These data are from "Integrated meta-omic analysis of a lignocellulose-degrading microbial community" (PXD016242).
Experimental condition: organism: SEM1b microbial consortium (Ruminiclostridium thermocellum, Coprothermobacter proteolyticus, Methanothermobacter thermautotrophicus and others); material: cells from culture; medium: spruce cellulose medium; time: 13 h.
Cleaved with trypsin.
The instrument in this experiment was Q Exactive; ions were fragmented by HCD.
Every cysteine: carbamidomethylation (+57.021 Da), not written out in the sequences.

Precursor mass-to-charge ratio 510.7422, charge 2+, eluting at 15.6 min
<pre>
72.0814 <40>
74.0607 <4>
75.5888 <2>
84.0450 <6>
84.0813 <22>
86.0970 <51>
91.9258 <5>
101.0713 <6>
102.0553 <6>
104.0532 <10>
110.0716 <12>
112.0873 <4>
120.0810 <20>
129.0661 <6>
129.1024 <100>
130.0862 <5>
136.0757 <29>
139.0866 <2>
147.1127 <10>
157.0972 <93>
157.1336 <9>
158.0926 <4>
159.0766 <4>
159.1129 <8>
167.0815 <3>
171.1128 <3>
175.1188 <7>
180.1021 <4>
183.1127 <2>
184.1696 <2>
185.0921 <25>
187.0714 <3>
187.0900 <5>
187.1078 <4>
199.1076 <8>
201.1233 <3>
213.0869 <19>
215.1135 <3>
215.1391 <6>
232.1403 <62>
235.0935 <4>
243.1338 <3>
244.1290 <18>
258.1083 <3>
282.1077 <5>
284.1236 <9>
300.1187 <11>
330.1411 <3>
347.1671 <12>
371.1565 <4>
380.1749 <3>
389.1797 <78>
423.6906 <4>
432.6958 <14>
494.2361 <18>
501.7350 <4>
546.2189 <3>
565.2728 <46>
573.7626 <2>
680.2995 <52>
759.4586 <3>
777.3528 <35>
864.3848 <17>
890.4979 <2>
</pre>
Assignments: 175.12 = y1 +R, 232.14 = y2 +G, 347.17 = y3 +D, 494.24 = y4 +F, 565.27 = y5 +A, 680.30 = y6 +D, 777.35 = y7 +P, 389.18 = y7^2, 864.38 = y8 +S, 432.70 = y8^2, 157.10 = b2 +GV, 244.13 = b3 +S, 158.09 = y1-NH3, 215.11 = y2-NH3, 330.14 = y3-NH3, 380.17 = y7-H2O^2, 423.69 = y8-H2O^2, 139.09 = b2-H2O, 129.10 = a2, 501.74 = precursor-H2O^2, 159.08 = DA-CO internal, 159.11 = VS-CO internal, 167.08 = SP-H2O internal, 185.09 = SP internal, 187.07 = DA internal, 187.11 = VS internal, 213.09 = PD internal, 282.11 = SPD-H2O internal, 284.12 = PDA internal, 300.12 = SPD internal, 371.16 = SPDA internal, 546.22 = PDAFD internal, 72.08 = imm(V), 112.09 = imm(R-NH3), 120.08 = imm(F)
Shortlist:
1) GVSPDAFDGR | 0.99
Elemental formula: C43H65N13O16
Calculated mass: 1019.4672 Da
Share of listed intensity explained: 76%
Bond coverage: 8 of 9
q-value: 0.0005
Residues the ladder does not order: G1-V2